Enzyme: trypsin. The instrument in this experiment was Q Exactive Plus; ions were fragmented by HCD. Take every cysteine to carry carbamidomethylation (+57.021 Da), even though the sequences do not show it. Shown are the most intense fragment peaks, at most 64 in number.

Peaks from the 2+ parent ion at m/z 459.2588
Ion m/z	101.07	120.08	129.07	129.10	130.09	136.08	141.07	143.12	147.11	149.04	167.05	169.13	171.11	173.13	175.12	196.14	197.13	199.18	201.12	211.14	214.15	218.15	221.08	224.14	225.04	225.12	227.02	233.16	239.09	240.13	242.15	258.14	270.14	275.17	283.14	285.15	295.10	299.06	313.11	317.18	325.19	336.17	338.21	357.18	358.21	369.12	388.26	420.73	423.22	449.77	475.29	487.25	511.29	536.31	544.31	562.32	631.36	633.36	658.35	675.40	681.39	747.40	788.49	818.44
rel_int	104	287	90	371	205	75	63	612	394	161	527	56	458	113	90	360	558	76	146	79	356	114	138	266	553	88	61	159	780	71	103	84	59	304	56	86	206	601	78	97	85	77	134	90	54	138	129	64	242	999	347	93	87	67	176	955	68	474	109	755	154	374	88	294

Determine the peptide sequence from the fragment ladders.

For precursor m/z 459.2588 and charge 2+: neutral mass 916.503 Da.

The y ions, taken from the C-terminus, build up from water plus a proton (19.018):
y1 147.11: +128.09 = K
y3 423.22: +276.11 = a gap consistent with E + F
y4 536.31: +113.09 = L/I
y5 633.36: +97.05 = P
y6 747.40: +114.04 = N
y7 818.44: +71.04 = A
Interval from the last y ion to the full peptide (MH+): 99.07 = V

Reading from the N-terminal end, the b series starts at a proton (1.007):
b2 171.11: +170.10 = a gap consistent with A + V, or G + L/I
b3 285.15: +114.04 = N

That gives VANPL<276.11>K; these steps do not settle the rest. Each L may be isoleucine.

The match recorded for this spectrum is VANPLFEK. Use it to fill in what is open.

FE weighs 276.111, for the gap of 276.11.
The whole peptide comes to 916.502 Da, against 916.503 measured.

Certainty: 99%
Peak annotations: 120.08 Imm-F | 129.10 y1-18 | 130.09 y1-17 | 143.12 a2 | 147.11 y1 | 171.11 b2 | 258.14 y2-18 | 285.15 b3 | 317.18 y5^2 | 325.19 int. NPL | 358.21 int. PLF | 423.22 y3 | 487.25 int. PLFE | 536.31 y4 | 633.36 y5 | 747.40 y6 | 818.44 y7
Likely also present: QLLSSLGAK, 2+, precursor 458.78. Ions: 218.15 y2 | 242.15 b2 | 275.17 y3 | 388.26 y4 | 475.29 y5 | 562.32 y6 | 675.40 y7 | 788.49 y8